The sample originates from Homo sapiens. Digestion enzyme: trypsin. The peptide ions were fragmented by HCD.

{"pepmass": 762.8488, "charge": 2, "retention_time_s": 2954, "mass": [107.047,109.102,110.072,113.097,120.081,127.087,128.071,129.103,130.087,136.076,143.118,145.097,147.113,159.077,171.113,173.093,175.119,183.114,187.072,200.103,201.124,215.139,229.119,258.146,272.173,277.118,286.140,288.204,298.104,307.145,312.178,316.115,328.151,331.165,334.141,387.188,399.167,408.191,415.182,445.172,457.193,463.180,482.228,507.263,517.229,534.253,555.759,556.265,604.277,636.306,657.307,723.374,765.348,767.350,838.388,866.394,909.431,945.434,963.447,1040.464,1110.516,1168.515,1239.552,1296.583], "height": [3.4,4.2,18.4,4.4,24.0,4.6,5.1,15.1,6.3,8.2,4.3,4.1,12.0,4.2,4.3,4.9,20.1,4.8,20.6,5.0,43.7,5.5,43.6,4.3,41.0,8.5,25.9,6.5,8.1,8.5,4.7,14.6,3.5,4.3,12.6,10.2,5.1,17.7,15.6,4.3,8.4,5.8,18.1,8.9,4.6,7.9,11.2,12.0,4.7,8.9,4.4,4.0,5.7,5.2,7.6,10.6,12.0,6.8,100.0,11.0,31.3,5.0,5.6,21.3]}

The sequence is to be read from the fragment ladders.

Taking the precursor at m/z 762.8488 with its charge of 2+, we get a neutral mass of 1523.683 Da.

Starting from water plus a proton (19.018), the y series reads from the C-terminus:
y1 147.113: +128.095 = K
y2 307.145: +160.032 = C(+57.02)
y3 408.191: +101.046 = T
y4 507.263: +99.072 = V
y5 636.306: +129.043 = E
y6 765.348: +129.042 = E
y7 866.394: +101.046 = T
y8 963.447: +97.053 = P
y9 1110.516: +147.069 = F
y10 1239.552: +129.036 = E
y11 1296.583: +57.031 = G
Delta mass, final y ion to intact peptide (MH+): 228.11 = a gap that fits D + L/I, or E + V, or M + P (order open)

Here is the b series, read from the N-terminus and starting from a proton (1.007):
b2 229.119: +228.112 = a gap that fits D + L/I, or E + V, or M + P (order open)
b3 286.140: +57.021 = G
b4 415.182: +129.042 = E

Partial sequence: {228.112}GEFPTEEVTC[+57.0215]K.

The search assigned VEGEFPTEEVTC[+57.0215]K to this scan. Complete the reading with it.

VE weighs 228.111, for the gap of 228.112.
The peptide's calculated mass is 1523.681 Da.

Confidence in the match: 99%
Interpreted peaks: 147.113 y1; 307.145 y2; 408.191 y3; 507.263 y4; 636.306 y5; 765.348 y6; 866.394 y7; 963.447 y8; 482.228 y8(2+); 1110.516 y9; 555.759 y9(2+); 1239.552 y10; 1296.583 y11; 229.119 b2; 286.140 b3; 415.182 b4; 129.103 y1-H2O; 130.087 y1-NH3; 945.434 y8-H2O; 201.124 a2; 258.146 a3; 387.188 a4; 159.077 int. EG-CO; 187.072 int. EG; 277.118 int. EF; 298.104 int. EGE-H2O; 316.115 int. EGE; 328.151 int. PTE; 334.141 int. GEF; 457.193 int. PTEE; 463.180 int. EGEF; 556.265 int. PTEEV; 657.307 int. PTEEVT; 120.081 Imm-F